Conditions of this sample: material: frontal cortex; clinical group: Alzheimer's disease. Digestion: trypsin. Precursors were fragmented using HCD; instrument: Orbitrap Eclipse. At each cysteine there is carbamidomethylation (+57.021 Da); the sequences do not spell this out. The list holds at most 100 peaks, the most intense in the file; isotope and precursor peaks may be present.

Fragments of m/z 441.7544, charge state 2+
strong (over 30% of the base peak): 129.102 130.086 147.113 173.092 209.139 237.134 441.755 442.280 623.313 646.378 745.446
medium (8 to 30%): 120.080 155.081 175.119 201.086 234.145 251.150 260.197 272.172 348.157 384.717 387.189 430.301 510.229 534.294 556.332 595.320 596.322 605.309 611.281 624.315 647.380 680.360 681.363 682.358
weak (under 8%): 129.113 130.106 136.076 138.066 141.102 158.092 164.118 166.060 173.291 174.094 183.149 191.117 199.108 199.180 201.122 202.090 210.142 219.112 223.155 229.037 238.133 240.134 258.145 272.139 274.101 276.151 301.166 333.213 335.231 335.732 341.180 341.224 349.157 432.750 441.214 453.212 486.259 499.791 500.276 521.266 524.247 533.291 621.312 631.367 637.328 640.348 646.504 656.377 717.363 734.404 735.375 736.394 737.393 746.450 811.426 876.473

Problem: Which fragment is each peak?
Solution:
147.11 y1+ +K
260.20 y2+ +L
430.30 y4+ +GL
646.38 y6+ +TD
745.45 y7+ +V
237.13 b2+ +HV
453.21 b4+ +TD
510.23 b5+ +G
623.31 b6+ +L
736.39 b7+ +L
129.10 y1-H2O+
130.09 y1-NH3+
605.31 b6-H2O+
209.14 a2+
595.32 a6+
432.75 precursor-H2O++
441.76 precursor++
201.12 int(VT)
274.10 int(TDG)
387.19 int(TDGL)
130.11 y1-H2O+ iso1
210.14 a2+ iso1
596.32 a6+ iso1
624.32 b6+ iso1
647.38 y6+ iso1
737.39 b7+ iso1
746.45 y7+ iso1

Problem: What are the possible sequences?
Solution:
  HVTDGLLK, probability 99%